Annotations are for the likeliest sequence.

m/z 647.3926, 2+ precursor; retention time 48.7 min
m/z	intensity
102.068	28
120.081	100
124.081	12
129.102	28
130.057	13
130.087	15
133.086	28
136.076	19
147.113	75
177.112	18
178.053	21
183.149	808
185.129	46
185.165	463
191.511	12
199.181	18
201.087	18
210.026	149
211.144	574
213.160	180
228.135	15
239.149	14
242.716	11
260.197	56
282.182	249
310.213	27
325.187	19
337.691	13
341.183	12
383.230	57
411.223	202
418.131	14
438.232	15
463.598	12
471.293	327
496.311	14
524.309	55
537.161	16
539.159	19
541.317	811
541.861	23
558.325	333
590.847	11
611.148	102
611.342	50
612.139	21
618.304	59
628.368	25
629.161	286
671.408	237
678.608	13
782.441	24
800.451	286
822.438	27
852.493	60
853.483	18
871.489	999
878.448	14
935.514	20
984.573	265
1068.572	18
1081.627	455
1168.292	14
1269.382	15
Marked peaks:
147.11  y1
260.20  y2
471.29  y4
558.33  y5
671.41  y6
800.45  y7
871.49  y8
984.57  y9
1081.63  y10
541.32  y10 2+
590.85  y11 2+
213.16  b2
310.21  b3
129.10  y1-H2O
130.09  y1-NH3
782.44  y7-H2O
853.48  y8-H2O
185.17  a2
183.15  internal-PL-CO
185.13  internal-LA
201.09  internal-AE
211.14  internal-PL
228.14  internal-NL
282.18  internal-PLA
325.19  internal-PNL
411.22  internal-PLAE
524.31  internal-PLAEI
611.34  internal-PLAEIS
Assignment: IVPLAEISPNLK
How sure: 0.99
PTMs: none; Formula: C60H104N14O17; Error: +0.2 ppm; Intensity explained: 83%; Backbone bonds with an ion: 10 of 11; From protein: Penicillin-binding protein 1B (mrcA, P74216); Species: Synechocystis sp.; Stretches of unproven order: P9-N10

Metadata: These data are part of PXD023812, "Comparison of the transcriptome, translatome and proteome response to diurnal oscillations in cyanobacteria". Sample origin: Synechocystis sp. PCC 6803 substr. GT-I. Enzyme used for proteolysis: trypsin. Mass spectrometer: Q Exactive HF. Fragmentation method: HCD.